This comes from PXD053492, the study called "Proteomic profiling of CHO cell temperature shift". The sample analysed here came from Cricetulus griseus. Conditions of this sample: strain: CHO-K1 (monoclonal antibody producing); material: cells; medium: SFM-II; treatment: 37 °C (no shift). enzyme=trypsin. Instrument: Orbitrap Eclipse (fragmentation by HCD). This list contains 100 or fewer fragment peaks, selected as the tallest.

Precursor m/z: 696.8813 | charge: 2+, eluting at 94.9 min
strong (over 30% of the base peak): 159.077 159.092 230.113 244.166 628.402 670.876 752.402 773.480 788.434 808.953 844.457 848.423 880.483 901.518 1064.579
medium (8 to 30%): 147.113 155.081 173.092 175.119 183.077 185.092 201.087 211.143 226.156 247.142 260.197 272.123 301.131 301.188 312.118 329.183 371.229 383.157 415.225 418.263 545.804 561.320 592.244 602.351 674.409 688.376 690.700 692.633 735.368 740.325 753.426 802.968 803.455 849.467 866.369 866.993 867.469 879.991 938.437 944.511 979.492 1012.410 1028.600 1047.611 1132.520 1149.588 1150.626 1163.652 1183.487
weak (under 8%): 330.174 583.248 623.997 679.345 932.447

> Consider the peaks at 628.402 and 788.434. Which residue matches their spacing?
The two peaks differ by 160.032; this matches cysteine (C) with carbamidomethylation, residue mass 160.031.

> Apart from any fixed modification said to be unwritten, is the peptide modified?
Yep: carbamidomethylation on C7.

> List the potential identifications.
TGAVYLC[+57.0215]PLSALK, 0.99

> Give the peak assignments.
147.113: y1
159.077: b2
230.113: b3
260.197: y2
301.188: a4
329.183: b4
418.263: y4
628.402: y6
688.376: parent-NH3(2+)
788.434: y7
901.518: y8
1064.579: y9
1163.652: y10
Probable co-eluting peptide: DNPHFQSGETSIVISDVLK [z=3] - y5 561.320, y6 674.409, y7 773.480, b9 1012.410